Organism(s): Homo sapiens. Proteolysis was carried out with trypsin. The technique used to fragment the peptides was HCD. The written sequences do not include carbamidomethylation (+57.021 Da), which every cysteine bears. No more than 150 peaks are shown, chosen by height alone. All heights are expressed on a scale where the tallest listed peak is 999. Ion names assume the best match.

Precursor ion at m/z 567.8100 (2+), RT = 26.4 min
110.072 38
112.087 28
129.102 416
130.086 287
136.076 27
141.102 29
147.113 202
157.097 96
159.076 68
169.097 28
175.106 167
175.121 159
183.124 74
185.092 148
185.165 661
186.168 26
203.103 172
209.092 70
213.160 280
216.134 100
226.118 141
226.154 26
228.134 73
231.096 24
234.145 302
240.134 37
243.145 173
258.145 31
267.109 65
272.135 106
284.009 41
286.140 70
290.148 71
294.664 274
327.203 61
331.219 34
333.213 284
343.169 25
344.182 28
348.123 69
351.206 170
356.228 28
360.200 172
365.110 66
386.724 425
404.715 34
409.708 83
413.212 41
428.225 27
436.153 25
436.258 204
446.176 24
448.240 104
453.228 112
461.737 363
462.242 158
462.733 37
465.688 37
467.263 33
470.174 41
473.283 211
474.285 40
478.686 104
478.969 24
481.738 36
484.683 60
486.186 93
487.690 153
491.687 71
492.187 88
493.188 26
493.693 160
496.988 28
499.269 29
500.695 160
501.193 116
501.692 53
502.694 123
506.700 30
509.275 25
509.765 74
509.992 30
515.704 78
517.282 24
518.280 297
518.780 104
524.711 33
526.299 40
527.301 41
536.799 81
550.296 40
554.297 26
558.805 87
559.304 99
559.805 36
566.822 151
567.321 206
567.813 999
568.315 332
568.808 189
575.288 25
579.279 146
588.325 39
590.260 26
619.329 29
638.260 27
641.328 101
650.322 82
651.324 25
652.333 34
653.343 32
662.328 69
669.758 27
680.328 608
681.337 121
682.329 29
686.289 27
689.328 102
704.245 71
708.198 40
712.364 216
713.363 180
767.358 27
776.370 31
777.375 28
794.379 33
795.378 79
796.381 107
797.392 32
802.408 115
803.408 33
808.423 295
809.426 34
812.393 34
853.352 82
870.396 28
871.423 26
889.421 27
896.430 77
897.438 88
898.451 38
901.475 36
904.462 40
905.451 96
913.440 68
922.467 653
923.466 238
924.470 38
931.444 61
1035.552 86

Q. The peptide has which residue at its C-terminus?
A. Lysine (K)

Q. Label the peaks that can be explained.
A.
ion	m/z
y1 +K	147.113
y2 +S	234.145
y3 +V	333.213
y4 +D	448.240
y5 +M	579.279
y5^2	290.148
y6 +T	680.328
y7 +K	808.423
y7^2	404.715
y8 +N	922.467
y8^2	461.737
y9 +L	1035.552
y9^2	518.280
b2 +VL	213.160
b3 +N	327.203
b7	802.408
b8 +V	901.475
y1-H2O	129.102
y1-NH3	130.086
y2-H2O	216.134
y8-H2O	904.462
y8-NH3^2	453.228
y9-H2O^2	509.275
y9-NH3^2	509.765
a2	185.165
precursor-H2O^2	558.805
precursor-NH3^2	559.304
precursor^2	567.813
int. LN	228.134
int. NK	243.145
int. TMD	348.123
int. LNK	356.228
a2 isotope	186.168
y8^2 isotope	462.242
y9^2 isotope	518.780
precursor-NH3^2 isotope	559.805
precursor^2 isotope	568.315
y6 isotope	681.337
b7 isotope	803.408
y7 isotope	809.426
y8 isotope	923.466
y8 2nd isotope	924.470

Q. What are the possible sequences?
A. VLNKTMDVSK (90%)